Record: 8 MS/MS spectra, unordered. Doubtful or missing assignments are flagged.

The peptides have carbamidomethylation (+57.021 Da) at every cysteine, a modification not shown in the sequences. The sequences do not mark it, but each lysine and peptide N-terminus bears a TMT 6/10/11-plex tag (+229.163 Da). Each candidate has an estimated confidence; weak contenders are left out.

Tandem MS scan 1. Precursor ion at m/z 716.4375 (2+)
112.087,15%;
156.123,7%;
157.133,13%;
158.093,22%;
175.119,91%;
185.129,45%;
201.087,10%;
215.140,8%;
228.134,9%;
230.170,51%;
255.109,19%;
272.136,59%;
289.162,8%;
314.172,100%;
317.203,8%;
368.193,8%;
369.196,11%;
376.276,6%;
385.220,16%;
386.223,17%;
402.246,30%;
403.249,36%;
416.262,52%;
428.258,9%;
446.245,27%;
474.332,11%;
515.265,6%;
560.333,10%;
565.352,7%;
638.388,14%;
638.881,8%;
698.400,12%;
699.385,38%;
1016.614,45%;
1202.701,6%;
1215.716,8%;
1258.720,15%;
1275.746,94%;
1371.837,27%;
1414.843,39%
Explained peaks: 175.12 = y1 +R, 416.26 = y3 +LQ, 1016.61 = b6, 565.35 = b7++ +L, 158.09 = y1-NH3, 112.09 = imm(R-NH3), 230.17 = whole tag
Leading candidate: EAGTKALQR (confidence 35%)

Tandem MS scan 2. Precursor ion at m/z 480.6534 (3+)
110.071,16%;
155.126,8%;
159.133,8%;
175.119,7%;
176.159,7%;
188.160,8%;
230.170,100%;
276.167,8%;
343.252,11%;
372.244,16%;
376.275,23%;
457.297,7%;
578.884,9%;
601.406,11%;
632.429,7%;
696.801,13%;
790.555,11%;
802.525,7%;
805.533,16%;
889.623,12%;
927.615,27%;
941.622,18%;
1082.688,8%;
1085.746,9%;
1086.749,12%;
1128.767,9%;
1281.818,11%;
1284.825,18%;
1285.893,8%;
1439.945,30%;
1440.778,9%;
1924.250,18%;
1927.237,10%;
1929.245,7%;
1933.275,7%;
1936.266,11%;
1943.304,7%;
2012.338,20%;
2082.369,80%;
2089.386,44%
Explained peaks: 376.28 = y1 +K, 457.30 = b2 +NI, 805.53 = b5-H2O, 1439.95 = precursor, 230.17 = whole tag
Leading candidate: NIIRPQLK (confidence 30%)

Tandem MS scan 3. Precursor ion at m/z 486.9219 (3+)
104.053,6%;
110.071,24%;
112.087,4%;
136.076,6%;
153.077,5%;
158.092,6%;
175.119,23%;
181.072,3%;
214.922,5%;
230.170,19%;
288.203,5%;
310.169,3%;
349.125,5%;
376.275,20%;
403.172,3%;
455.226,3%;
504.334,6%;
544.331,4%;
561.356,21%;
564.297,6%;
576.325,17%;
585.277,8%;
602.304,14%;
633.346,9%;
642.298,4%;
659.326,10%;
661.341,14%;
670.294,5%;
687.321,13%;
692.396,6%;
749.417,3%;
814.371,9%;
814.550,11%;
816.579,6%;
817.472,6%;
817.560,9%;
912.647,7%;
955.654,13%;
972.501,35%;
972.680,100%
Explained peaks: no ion series assigned
Leading candidate: no reliable match

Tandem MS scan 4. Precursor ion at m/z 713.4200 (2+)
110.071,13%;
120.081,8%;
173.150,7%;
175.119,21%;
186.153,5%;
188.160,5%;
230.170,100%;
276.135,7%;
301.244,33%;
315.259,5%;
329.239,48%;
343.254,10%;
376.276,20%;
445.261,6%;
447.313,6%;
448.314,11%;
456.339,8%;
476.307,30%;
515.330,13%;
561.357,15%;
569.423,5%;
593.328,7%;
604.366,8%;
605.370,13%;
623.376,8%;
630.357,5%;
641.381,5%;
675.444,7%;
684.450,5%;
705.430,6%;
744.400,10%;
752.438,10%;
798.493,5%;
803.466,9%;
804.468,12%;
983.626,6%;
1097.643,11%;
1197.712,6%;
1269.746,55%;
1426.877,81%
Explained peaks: 376.28 = y1 +K, 593.33 = y3 +CG, 803.47 = y5 +PL, 329.24 = b1 +V, 476.31 = b2 +F, 623.38 = b3 +F, 605.37 = b3-H2O, 301.24 = a1, 448.31 = a2, 120.08 = imm(F), 230.17 = whole tag
Leading candidate: VFFPLCGK (confidence 35%)

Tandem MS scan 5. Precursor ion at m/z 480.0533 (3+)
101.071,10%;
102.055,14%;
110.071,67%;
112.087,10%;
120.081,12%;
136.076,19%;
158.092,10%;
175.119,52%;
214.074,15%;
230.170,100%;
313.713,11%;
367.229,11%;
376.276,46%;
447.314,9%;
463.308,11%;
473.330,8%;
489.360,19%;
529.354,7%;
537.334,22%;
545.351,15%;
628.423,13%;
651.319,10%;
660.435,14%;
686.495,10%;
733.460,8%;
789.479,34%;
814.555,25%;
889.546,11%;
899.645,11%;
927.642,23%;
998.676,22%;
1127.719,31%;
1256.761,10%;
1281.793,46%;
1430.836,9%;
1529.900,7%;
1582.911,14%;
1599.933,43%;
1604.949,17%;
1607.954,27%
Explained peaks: no ion series assigned
Leading candidate: not identified

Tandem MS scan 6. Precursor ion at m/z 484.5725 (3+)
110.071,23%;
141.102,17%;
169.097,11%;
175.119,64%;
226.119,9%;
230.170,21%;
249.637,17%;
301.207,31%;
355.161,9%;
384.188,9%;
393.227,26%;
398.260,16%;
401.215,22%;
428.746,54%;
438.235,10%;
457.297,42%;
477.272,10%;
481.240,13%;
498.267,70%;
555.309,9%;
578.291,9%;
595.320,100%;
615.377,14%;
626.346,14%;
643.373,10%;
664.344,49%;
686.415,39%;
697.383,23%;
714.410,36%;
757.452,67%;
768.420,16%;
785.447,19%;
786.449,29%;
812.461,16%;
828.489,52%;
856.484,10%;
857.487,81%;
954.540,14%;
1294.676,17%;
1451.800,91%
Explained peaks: no ion series assigned
Leading candidate: unassigned

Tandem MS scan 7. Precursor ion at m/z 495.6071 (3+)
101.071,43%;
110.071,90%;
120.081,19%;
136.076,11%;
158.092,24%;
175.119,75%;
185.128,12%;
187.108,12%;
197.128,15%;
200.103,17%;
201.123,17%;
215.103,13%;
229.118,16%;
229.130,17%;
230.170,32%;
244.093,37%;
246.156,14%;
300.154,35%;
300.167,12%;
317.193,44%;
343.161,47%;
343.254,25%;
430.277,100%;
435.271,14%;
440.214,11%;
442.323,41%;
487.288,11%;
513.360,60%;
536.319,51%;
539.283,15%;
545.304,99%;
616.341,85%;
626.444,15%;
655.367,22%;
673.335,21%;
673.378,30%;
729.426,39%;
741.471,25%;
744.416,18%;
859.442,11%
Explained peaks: no ion series assigned
Leading candidate: unknown

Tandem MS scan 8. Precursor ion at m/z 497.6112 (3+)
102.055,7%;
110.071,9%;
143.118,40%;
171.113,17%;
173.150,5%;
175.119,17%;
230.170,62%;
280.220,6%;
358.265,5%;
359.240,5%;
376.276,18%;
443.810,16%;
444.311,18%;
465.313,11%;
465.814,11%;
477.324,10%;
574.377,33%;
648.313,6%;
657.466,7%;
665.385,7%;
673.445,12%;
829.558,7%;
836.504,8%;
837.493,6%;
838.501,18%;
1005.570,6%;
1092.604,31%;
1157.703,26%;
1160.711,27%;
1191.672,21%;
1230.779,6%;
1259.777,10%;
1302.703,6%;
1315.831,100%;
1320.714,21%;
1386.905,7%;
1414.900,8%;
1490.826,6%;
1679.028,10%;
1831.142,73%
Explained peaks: no ion series assigned
Leading candidate: no peptide assigned

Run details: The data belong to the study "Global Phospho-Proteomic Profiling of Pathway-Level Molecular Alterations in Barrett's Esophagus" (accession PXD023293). Organism: Homo sapiens. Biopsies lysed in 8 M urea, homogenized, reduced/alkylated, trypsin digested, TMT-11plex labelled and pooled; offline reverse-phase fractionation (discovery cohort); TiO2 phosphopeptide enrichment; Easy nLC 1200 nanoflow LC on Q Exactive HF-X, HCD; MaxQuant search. The digest was prepared with trypsin. These spectra were measured on Q Exactive HF-X. Processing: isotope clusters collapsed and converted to charge 1; other peaks left as measured.